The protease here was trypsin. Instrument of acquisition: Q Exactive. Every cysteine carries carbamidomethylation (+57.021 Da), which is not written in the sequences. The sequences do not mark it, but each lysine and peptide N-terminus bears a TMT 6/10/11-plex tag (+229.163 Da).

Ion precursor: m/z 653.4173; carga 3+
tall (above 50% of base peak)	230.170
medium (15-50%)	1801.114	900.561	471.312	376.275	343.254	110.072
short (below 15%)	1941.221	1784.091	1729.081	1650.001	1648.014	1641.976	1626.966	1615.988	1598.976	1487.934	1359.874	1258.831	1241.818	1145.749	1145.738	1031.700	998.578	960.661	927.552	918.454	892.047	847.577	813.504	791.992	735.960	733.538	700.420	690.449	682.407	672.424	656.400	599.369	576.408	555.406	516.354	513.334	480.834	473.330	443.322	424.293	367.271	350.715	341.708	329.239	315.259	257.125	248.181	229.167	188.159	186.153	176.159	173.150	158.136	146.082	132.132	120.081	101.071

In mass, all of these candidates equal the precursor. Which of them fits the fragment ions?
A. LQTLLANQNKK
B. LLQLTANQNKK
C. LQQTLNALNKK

Final answer: C, LQQTLNALNKK. The counts of b and y ions that match are 10 for A, 8 for B and 22 for C.

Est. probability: 99%
Peaks accounted for: 376.28: y1 | 733.54: y2 | 367.27: y2++ | 847.58: y3 | 424.29: y3++ | 960.66: y4 | 480.83: y4++ | 1031.70: y5 | 516.35: y5++ | 1145.74: y6 | 1258.83: y7 | 1359.87: y8 | 1487.93: y9 | 1615.99: y10 | 343.25: b1 | 471.31: b2 | 599.37: b3 | 700.42: b4 | 813.50: b5 | 927.55: b6 | 998.58: b7 | 791.99: b10++ | 735.96: y9-NH3++ | 1598.98: y10-NH3 | 682.41: b4-H2O | 315.26: a1 | 443.32: a2 | 672.42: a4 | 257.13: int(QQ) | 101.07: Imm-Q | 230.17: cleaved tag